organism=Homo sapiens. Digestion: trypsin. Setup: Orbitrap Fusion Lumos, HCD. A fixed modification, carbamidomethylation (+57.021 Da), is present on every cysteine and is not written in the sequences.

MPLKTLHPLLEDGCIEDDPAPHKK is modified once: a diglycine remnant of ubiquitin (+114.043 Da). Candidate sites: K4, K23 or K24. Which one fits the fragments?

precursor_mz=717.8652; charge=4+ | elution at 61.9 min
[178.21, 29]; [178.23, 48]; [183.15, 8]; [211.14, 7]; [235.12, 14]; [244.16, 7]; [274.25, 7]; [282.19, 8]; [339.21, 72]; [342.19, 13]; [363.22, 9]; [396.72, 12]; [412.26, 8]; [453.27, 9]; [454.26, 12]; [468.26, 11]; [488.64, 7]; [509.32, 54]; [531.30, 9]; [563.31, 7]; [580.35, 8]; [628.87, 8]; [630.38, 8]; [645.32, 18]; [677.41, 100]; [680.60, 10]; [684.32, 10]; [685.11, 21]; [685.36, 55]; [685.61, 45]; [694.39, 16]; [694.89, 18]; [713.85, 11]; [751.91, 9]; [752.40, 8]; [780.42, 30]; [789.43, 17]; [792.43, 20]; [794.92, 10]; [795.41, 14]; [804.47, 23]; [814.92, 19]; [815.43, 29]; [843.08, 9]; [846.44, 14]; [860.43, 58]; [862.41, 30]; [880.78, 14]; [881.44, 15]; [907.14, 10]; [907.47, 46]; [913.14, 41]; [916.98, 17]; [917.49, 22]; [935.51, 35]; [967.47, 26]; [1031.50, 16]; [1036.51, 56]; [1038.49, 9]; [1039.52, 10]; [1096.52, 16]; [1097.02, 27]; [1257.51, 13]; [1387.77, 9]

K4 is the modified position, so the peptide reads MPLK[GG]TLHPLLEDGCIEDDPAPHKK. y6++ at 339.21, y6 at 677.41 and b14++ at 860.43 can be matched with the modification on K4, but not with it on K23. The site that agrees with y6++ at 339.21, y6 at 677.41 and b14++ at 860.43 is K4 and not K24.

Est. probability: 0.99
Matched peaks: 677.41 [y6]; 339.21 [y6++]; 860.43 [b14++]; 1036.51 [y9]; 685.36 [b5]; 509.32 [y4]; 907.47 [y8]; 913.14 [y23+++]; 935.51 [b7]; 780.42 [b13++]; 862.41 [y15++]; 1097.02 [b18++ isotope]; 967.47 [y17++]; 917.49 [b7-H2O]; 685.11 [y23++++]; 792.43 [y7]; 645.32 [y17+++]; 694.89 [b11++ isotope]; 916.98 [b15++]; 694.39 [b11++]; 1096.52 [b18++]; 235.12 [int. HP]; 880.78 [y22+++]; 342.19 [b3]; 396.72 [y7++]; 468.26 [b7++]; 751.91 [b12++]; 453.27 [int. PLLE]; 531.30 [int. PAPHK]; 843.08 [y21+++]; 1387.77 [b11]; 363.22 [int. PHK]; 183.15 [int. PL-CO]; 412.26 [y3]; 580.35 [y5]; 211.14 [int. PL]